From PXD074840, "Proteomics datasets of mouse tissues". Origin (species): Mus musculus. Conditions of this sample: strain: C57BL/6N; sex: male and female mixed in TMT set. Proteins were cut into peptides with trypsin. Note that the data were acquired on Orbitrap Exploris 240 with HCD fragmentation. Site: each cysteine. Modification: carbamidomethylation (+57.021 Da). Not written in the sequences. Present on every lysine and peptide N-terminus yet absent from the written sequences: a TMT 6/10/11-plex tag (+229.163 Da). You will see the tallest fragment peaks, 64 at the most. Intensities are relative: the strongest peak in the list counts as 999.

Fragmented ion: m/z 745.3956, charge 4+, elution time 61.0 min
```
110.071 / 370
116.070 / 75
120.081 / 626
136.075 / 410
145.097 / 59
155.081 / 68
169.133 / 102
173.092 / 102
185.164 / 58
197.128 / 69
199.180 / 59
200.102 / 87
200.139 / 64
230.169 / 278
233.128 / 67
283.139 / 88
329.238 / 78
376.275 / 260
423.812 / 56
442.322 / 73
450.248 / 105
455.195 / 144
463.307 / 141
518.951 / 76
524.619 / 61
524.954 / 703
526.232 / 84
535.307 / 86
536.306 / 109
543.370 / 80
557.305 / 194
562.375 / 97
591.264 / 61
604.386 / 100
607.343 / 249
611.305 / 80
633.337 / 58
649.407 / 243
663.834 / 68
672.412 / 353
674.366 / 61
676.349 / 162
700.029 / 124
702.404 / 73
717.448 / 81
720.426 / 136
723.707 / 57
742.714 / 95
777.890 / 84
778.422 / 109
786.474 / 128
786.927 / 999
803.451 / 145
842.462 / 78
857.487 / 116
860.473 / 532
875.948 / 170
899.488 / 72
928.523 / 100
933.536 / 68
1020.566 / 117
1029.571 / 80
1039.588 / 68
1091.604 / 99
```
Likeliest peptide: VLTEMGPPYATQQELASFHSVSK
Estimated probability: 0.99
Other contenders: none close
Mods: only the fixed ones; Molecular formula: C128[13C]8H214N30[15N]2O40S; Calculated mass: 2977.5625 Da; Precursor error: -3.1 ppm; Taxon: Mus musculus; Precursor neutral mass: 2977.553 Da
Annotated peaks:
* 110.071 = imm(H)
* 120.081 = imm(F)
* 136.075 = imm(Y)
* 145.097 = internal AT-CO
* 155.081 = internal GP
* 173.092 = internal AT
* 230.169 = whole tag
* 329.238 = b1
* 376.275 = y1
* 442.322 = b2
* 463.307 = y2
* 543.370 = b3
* 562.375 = y3
* 649.407 = y4
* 672.412 = b4
* 803.451 = b5
* 842.462 = b6-H2O
* 860.473 = b6
* 933.536 = y6
* 1020.566 = y7
* 1091.604 = y8